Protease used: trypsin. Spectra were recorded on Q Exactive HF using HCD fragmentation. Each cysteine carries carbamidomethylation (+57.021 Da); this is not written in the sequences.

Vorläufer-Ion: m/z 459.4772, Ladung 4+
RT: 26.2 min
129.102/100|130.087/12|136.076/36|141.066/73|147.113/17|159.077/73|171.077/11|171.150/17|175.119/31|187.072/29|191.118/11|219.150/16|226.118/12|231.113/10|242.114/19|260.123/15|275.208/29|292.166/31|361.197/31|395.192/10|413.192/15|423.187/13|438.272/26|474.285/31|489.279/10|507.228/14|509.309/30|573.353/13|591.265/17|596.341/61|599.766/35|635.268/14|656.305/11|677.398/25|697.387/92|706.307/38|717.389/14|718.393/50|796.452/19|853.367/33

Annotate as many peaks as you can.
147.11 = y1; 275.21 = y2; 438.27 = y3; 509.31 = y4; 596.34 = y5; 697.39 = y6; 796.45 = y7; 187.07 = b2; 129.10 = y1-H2O; 130.09 = y1-NH3; 159.08 = a2; 242.11 = internal-TSA-H2O; 260.12 = internal-TSA; 423.19 = internal-TSAY; 136.08 = imm Y

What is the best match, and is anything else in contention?
1. GEFDDKEAFVTSAYKK, 0.99

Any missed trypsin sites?
The missed-cleavage count is 2, with no cut after K6 and K15.

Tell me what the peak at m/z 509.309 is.
The annotation at m/z 509.309 is y4, which stands for the last 4 residues (AYKK), charge 1+.

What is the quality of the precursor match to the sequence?
A theoretical m/z of 459.4769 puts the error at +0.7 ppm.